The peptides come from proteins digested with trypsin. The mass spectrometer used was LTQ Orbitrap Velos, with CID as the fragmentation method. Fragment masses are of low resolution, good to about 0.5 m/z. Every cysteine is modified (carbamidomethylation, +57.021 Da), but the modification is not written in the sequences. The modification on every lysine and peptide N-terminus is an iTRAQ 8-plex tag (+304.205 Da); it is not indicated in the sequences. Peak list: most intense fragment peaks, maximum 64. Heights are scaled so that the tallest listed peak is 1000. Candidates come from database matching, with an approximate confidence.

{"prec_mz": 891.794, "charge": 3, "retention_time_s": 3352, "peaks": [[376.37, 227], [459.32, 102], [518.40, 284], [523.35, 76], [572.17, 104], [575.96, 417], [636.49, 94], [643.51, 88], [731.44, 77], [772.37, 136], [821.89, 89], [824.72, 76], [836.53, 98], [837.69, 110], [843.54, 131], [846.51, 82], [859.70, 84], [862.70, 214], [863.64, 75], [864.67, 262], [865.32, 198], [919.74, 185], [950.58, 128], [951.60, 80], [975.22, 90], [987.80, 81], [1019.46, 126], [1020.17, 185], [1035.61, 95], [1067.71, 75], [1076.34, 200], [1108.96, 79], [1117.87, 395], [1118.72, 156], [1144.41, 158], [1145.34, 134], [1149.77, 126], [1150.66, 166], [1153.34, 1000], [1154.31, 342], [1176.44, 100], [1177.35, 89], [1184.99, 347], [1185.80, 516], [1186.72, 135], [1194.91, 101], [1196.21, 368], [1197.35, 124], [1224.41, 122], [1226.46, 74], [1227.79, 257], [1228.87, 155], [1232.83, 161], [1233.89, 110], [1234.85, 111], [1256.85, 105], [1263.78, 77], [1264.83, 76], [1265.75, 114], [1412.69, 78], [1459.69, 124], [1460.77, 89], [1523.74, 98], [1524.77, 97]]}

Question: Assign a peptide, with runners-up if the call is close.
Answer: AM[Oxidation]LAENPTLFDDRENKGQ - 99%

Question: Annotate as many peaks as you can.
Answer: y6 at 1035.61 | y6^2 at 518.40 | y7 at 1150.66 | y7^2 at 575.96 | y8 at 1265.75 | y9 at 1412.69 | y12^2 at 862.70 | y13^2 at 919.74 | y16^2 at 1076.34 | y17^2 at 1149.77 | b1 at 376.37 | b2 at 523.35 | b5 at 836.53 | b6 at 950.58 | b11 at 1523.74 | y14-18^2 at 975.22 | y3 or b3 at 636.49 | b6+i at 951.60 | b11+i at 1524.77

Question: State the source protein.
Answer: Proline rich 15-like (Prr15l, M0RB72, Rattus norvegicus), residues 119 to 136.